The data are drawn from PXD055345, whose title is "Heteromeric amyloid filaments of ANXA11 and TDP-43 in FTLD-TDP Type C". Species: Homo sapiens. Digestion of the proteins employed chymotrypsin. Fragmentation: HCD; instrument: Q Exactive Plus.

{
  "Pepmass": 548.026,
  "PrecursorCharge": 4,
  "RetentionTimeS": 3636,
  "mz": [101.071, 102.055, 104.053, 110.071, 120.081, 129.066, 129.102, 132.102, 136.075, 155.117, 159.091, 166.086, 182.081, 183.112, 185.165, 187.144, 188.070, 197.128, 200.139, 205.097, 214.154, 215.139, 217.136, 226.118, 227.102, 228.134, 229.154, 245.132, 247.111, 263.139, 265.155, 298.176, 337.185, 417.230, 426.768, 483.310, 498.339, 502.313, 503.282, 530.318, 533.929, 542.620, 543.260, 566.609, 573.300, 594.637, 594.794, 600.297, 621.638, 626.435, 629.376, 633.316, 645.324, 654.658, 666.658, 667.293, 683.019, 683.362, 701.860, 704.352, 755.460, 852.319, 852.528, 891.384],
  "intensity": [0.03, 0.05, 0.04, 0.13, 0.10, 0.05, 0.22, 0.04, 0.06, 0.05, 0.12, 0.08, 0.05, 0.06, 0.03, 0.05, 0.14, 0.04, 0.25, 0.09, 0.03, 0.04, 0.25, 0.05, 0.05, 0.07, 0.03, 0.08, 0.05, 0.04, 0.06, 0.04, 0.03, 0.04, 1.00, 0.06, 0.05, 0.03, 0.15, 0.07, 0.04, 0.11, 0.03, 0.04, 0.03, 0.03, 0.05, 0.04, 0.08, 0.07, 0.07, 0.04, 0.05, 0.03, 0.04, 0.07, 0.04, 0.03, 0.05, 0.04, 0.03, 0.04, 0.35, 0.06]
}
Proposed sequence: NLVPRYIPQKQSEDM(+15.99)HAF
Match confidence: 90%
Theoretical neutral mass: 2188.0735 Da | Explained intensity: 19% | Bond coverage: 5 of 17 | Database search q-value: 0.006 | Protein match: Dihydroxyacetone phosphate acyltransferase (GNPAT, O15228) | Protein positions: 348-365 | Organism: Homo sapiens | Precursor neutral mass: 2188.075 Da | Order not fixed by the main ion series: N1-L2, P4-I7, P8-Q11, S12-A17
Assigned peaks: 166.086 (y1), 852.319 (y7), 667.293 (y11²⁺), 621.638 (y15³⁺), 654.658 (y16³⁺), 228.134 (b2), 200.139 (a2), 101.071 (imm Q), 102.055 (imm E), 104.053 (imm M), 110.071 (imm H), 120.081 (imm F), 136.075 (imm Y)